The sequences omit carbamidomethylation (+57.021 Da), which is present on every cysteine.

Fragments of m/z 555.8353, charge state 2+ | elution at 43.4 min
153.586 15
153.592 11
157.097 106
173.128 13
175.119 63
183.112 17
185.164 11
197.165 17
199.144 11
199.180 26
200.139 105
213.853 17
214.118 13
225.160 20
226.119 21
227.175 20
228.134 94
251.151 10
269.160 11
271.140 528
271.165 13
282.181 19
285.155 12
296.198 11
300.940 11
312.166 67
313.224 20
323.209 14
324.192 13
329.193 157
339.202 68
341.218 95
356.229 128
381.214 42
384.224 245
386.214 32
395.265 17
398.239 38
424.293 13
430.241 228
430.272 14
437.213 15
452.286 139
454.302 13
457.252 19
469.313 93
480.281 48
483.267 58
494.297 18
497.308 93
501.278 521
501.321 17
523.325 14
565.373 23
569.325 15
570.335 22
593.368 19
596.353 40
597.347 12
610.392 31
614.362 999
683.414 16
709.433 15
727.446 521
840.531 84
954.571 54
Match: GVNLLIATPGR - 0.98
PTMs: none; Measured neutral mass: 1109.656 Da; Order not shown by the fragments: G1-V2, P9-G10
Fragment matches:
* 614.362 = y6
* 271.140 = b3
* 501.278 = y5
* 727.446 = y7
* 384.224 = b4
* 430.241 = y4
* 329.193 = y3
* 356.229 = a4
* 157.097 = b2
* 200.139 = internal NL-28
* 341.218 = internal NLL
* 228.134 = internal NL
* 497.308 = b5
* 469.313 = a5
* 840.531 = y8
* 312.166 = y3-17
* 175.119 = y1
* 483.267 = y5-18
* 954.571 = y9
* 480.281 = b5-17
* 596.353 = y6-18
* 610.392 = b6
* 199.180 = internal LL-28
* 227.175 = internal LL
* 593.368 = b6-17
* 709.433 = y7-18
* 214.118 = internal VN
* 454.302 = internal NLLI

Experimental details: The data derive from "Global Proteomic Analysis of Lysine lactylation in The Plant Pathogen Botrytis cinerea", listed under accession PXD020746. Experimental condition: organism: Botrytis cinerea; strain: B05.10; material: mycelium; genotype: wild type; medium: YEPD; extract: anti-lactyllysine enriched tryptic peptides. The proteins underwent trypsin digestion. Acquired on Q Exactive HF with HCD.